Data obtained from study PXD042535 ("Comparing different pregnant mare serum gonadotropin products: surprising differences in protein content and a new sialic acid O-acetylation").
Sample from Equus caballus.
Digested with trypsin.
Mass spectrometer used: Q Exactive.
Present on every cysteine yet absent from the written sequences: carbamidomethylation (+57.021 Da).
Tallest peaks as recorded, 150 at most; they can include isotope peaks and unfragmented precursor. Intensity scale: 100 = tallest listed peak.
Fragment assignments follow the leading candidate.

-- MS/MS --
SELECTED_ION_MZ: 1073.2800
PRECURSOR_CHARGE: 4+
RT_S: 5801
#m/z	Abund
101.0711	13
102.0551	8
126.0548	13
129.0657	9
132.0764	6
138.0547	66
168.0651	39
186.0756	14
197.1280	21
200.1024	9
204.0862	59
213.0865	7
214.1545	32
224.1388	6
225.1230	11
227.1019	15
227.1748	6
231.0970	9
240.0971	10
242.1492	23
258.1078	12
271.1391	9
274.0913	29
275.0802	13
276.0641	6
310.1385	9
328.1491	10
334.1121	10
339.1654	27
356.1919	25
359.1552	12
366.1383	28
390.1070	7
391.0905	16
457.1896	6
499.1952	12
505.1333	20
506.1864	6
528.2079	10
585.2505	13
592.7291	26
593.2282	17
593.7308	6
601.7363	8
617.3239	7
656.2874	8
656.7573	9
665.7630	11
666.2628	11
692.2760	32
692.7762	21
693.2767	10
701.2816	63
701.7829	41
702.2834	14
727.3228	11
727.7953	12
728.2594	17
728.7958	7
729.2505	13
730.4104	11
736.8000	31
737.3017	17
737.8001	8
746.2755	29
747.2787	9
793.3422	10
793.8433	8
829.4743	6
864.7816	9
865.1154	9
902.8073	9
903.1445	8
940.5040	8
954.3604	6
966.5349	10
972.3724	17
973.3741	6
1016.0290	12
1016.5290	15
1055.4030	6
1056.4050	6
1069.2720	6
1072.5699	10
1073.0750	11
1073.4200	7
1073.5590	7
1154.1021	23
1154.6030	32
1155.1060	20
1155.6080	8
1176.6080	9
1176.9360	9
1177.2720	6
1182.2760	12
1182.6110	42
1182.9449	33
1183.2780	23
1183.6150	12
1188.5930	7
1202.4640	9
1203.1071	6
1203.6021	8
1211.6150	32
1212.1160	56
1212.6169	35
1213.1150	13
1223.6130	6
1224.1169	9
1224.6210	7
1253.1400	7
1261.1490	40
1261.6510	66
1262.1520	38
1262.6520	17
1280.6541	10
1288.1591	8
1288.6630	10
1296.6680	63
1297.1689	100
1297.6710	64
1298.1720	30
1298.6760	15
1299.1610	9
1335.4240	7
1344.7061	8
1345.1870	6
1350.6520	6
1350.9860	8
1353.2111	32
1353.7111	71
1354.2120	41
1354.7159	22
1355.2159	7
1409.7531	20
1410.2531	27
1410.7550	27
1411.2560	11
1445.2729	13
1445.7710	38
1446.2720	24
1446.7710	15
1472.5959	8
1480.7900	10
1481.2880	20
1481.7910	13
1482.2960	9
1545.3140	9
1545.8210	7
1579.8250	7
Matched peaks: 101.0711: a1 | 102.0551: E immonium | 214.1545: a2 | 224.1388: b2-H2O | 225.1230: b2-NH3 | 242.1492: b2 | 271.1391: int QAA | 310.1385: int PET-H2O | 328.1491: int PET | 339.1654: b3-NH3 | 356.1919: b3 | 359.1552: int TEQ | 390.1070: int NCD | 391.0905: int CDD | 457.1896: int PETE | 499.1952: b4-NH3 | 505.1333: int NCDD | 585.2505: int PETEQ | 617.3239: y5 | 656.2874: int PETEQA | 728.2594: b6-H2O | 729.2505: b6-NH3 | 730.4104: y6 | 746.2755: b6 | 747.2787: b6 iso1 | 829.4743: y7 | 864.7816: y22^3 | 865.1154: y22^3 iso1 | 954.3604: b8-H2O | 966.5349: y8 | 972.3724: b8 | 973.3741: b8 iso1 | 1016.0290: y17^2 | 1016.5290: y17^2 iso1 | 1055.4030: b9-H2O | 1056.4050: b9-H2O iso1 | 1154.1021: y19^2 | 1154.6030: y19^2 iso1 | 1155.1060: y19^2 iso2 | 1155.6080: y19^2 iso3 | 1182.2760: y31^3 | 1182.6110: y31^3 iso1 | 1182.9449: y31^3 iso2 | 1183.2780: y31^3 iso3 | 1202.4640: b10 | 1203.1071: y20-NH3^2 | 1203.6021: y20-NH3^2 iso1 | 1211.6150: y20^2 | 1212.1160: y20^2 iso1 | 1212.6169: y20^2 iso2 | 1213.1150: y20^2 iso3 | 1261.1490: y21^2 | 1261.6510: y21^2 iso1 | 1262.1520: y21^2 iso2 | 1262.6520: y21^2 iso3 | 1288.1591: y22-NH3^2 | 1288.6630: y22-NH3^2 iso1 | 1296.6680: y22^2 | 1297.1689: y22^2 iso1 | 1297.6710: y22^2 iso2 | 1298.1720: y22^2 iso3 | 1344.7061: y23-NH3^2 | 1353.2111: y23^2 | 1353.7111: y23^2 iso1 | 1354.2120: y23^2 iso2 | 1354.7159: y23^2 iso3 | 1409.7531: y24^2 | 1410.2531: y24^2 iso1 | 1410.7550: y24^2 iso2 | 1411.2560: y24^2 iso3 | 1445.2729: y25^2 | 1445.7710: y25^2 iso1 | 1446.2720: y25^2 iso2 | 1446.7710: y25^2 iso3 | 1472.5959: b13 | 1480.7900: y26^2 | 1481.2880: y26^2 iso1 | 1481.7910: y26^2 iso2 | 1482.2960: y26^2 iso3 | 1579.8250: y13
Peptide matches:
1. QLNCDDPETEQAALLAVDYINSHIHQGYKHVLNQIDK: 0.99
Theoretical neutral mass: 4289.0811 Da
Precursor error: +2.3 ppm
Organism: Equus caballus
Measured neutral mass: 4289.091 Da